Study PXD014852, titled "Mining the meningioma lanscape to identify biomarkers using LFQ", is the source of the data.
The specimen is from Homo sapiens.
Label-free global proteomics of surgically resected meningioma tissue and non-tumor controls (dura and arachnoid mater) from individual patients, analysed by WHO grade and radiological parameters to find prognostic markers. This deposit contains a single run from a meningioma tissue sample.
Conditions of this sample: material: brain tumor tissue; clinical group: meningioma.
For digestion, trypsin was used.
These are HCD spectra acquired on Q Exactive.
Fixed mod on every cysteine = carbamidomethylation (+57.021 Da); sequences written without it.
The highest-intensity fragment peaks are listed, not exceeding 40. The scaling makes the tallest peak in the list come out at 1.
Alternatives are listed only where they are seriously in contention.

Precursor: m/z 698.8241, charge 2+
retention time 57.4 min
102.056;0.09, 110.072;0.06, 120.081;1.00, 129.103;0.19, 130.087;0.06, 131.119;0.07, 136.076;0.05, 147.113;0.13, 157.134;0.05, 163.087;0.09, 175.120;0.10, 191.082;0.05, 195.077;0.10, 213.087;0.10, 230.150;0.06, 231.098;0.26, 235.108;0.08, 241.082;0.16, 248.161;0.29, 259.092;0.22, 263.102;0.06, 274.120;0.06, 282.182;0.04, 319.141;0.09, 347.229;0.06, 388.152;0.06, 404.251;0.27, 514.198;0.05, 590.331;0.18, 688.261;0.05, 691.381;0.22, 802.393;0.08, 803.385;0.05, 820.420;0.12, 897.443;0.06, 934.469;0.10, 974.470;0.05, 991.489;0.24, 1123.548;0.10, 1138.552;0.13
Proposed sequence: EEFGNETWGVTK (0.99)
Theoretical neutral mass: 1395.6307 Da; Matched intensity: 77%; Bonds covered: 10 of 11; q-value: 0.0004; Protein's organism: Homo sapiens; Neutral mass: 1395.634 Da; Cleavage: one end was not made by the enzyme; Residues the ladder does not order: none
Identified fragments: 102.056: a1, 120.081: immonium F, 129.103: y1-H2O, 130.087: y1-NH3, 147.113: y1, 230.150: y2-H2O, 231.098: a2, 241.082: b2-H2O, 248.161: y2, 259.092: b2, 319.141: internal FGN, 347.229: y3, 388.152: b3-H2O, 404.251: y4, 590.331: y5, 688.261: b6-H2O, 691.381: y6, 803.385: y7-NH3, 820.420: y7, 934.469: y8, 974.470: y9-NH3, 991.489: y9, 1138.552: y10